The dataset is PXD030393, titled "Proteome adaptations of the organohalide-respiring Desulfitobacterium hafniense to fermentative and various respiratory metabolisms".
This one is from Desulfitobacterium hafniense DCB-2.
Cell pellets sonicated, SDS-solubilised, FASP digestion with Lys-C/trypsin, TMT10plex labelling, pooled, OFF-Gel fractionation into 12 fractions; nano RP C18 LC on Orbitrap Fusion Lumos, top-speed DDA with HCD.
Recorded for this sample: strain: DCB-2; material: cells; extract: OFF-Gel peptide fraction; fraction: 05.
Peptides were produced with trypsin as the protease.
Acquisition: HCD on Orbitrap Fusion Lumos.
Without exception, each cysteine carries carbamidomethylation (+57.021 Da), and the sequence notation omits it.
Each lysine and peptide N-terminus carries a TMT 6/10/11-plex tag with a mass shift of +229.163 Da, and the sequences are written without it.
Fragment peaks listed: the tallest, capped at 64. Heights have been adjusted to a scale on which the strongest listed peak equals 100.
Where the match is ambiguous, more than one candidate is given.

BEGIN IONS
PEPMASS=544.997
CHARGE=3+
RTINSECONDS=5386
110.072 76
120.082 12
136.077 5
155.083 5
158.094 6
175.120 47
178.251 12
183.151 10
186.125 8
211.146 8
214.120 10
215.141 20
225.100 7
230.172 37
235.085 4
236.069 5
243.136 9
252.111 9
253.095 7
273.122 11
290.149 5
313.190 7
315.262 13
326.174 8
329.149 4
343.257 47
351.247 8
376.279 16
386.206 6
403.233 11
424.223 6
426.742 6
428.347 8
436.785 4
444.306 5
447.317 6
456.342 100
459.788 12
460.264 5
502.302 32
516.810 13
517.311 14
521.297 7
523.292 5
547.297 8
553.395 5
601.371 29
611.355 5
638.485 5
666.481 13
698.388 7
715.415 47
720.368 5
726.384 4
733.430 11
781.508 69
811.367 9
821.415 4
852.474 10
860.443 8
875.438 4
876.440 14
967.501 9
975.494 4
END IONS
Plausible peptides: {"LLPIDHNVVIDR": "very high"}
Formula: C71[13C]4H126N19[15N]O20 | Intensity explained: 77% | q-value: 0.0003 | Organism: Desulfitobacterium hafniense | Observed mass: 1631.969 Da
Matched peaks:
m/z 175.120: y1
m/z 290.149: y2
m/z 403.233: y3
m/z 502.302: y4
m/z 601.371: y5
m/z 715.415: y6
m/z 852.474: y7
m/z 426.742: y7^2+
m/z 967.501: y8
m/z 343.257: b1
m/z 456.342: b2
m/z 553.395: b3
m/z 666.481: b4
m/z 781.508: b5
m/z 459.788: b6^2+
m/z 516.810: b7^2+
m/z 158.094: y1-17
m/z 273.122: y2-17
m/z 386.206: y3-17
m/z 698.388: y6-17
m/z 315.262: a1
m/z 428.347: a2
m/z 638.485: a4
m/z 183.151: LP-28 internal
m/z 186.125: NV-28 internal
m/z 211.146: LP internal
m/z 214.120: NV internal
m/z 225.100: DH-28 internal
m/z 252.111: HN internal
m/z 253.095: DH internal
m/z 313.190: NVV internal
m/z 326.174: PID internal
m/z 110.072: immonium H
m/z 230.172: whole tag
m/z 517.311: b7^2+ isotope